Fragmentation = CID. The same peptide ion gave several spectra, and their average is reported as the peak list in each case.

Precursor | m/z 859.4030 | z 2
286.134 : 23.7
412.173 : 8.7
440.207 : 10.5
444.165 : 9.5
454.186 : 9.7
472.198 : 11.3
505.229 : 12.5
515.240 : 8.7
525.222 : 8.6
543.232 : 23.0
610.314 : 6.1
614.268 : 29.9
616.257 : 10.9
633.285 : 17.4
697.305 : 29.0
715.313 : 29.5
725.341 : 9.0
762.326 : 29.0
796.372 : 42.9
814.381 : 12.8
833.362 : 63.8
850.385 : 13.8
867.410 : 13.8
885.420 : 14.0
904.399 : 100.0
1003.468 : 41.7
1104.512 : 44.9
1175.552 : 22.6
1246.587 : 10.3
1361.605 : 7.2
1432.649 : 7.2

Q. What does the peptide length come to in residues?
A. It has 18 residues.

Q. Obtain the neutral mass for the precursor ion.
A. 1716.791 Da [(m/z − 1.00728) × 2].

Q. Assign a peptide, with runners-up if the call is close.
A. DAVADAATVAAEQGDTGR, 99%

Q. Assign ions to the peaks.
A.
- y5, 505.229
- y6 +Q, 633.285
- y7 +E, 762.326
- y8 +A, 833.362
- y9 +A, 904.399
- y10 +V, 1003.468
- y11 +T, 1104.512
- y12 +A, 1175.552
- y13 +A, 1246.587
- y14 +D, 1361.605
- y15 +A, 1432.649
- b3 +DAV, 286.134
- b5 +AD, 472.198
- b6 +A, 543.232
- b7 +A, 614.268
- b8 +T, 715.313
- b9 +V, 814.381
- b10 +A, 885.420
- y6-NH3, 616.257
- b5-H2O, 454.186
- b6-H2O, 525.222
- b8-H2O, 697.305
- b9-H2O, 796.372
- b10-H2O, 867.410
- a6, 515.240
- prec-H2O++, 850.385

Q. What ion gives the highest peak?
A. The signal at m/z 904.399 is annotated y9: the last 9 residues (AAEQGDTGR), charge 1+.

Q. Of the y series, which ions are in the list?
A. y5, y6, y7, y8, y9, y10, y11, y12, y13, y14 and y15.